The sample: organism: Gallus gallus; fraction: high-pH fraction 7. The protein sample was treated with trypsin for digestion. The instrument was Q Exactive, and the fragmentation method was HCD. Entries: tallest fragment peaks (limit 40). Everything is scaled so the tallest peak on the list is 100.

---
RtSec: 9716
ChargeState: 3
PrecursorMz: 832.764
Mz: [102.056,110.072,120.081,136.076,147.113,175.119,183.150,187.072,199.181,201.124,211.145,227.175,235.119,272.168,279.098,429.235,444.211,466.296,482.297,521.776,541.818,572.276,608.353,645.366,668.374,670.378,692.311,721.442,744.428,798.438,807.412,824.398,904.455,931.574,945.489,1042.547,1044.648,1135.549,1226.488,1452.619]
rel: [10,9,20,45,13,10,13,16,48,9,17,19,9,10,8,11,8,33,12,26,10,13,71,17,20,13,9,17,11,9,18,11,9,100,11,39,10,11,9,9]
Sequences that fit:
  IISDLQQSC(+57.02)EYDIPLLPHVQK [about even, 45%]
  IISDLQQSC(+57.02)EYDIPILPHVQK [about even, 45%]
These differ only by I and L, which have the same mass.
Measured neutral mass: 2495.270 Da
Peaks accounted for for the first candidate: 102.06 imm(E), 110.07 imm(H), 136.08 imm(Y), 147.11 y1, 183.15 int(IP-CO), 199.18 a2, 201.12 int(IS), 211.15 int(IP), 227.18 b2, 235.12 int(PH), 279.10 int(YD), 429.24 b4, 444.21 int(SDLQ), 466.30 y8²⁺, 608.35 y5, 670.38 b6, 721.44 y6, 798.44 b7, 931.57 y8, 1044.65 y9, 1135.55 y19²⁺, 1452.62 b12